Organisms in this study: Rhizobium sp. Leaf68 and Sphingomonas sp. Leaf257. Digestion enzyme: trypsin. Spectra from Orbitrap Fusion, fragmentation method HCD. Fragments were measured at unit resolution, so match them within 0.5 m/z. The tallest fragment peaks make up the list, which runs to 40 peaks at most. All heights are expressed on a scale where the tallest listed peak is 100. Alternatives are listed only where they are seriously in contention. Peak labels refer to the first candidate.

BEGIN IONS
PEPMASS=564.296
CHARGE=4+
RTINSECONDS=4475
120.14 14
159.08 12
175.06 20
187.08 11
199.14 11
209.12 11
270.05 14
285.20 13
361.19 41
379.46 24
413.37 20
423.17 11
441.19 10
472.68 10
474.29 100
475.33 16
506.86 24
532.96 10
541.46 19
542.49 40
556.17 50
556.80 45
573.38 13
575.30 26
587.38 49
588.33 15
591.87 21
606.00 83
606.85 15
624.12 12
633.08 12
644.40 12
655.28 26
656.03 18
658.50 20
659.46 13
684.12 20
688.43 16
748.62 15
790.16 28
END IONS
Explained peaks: y1 (175.06) | y3 (361.19) | y4 (474.29) | y5 (587.38) | y6 (658.50) | b2 (285.20) | b9^2 (506.86) | b10^2 (556.17) | b11^2 (606.00) | b12^2 (655.28) | b13^2 (684.12) | b14^2 (748.62) | immonium F (120.14) | y4+i (475.33) | y5+i (588.33)
Best hit: HFFIDHGTGVVVGETAIIGER
Estimated confidence: 99%
Modifications: none | Elemental formula: C102H156N28O30 | Cleavages seen: 12 of 20 | Measured neutral mass: 2253.155 Da | Residues the ladder does not order: H1-F2, F3-G9, G19-E20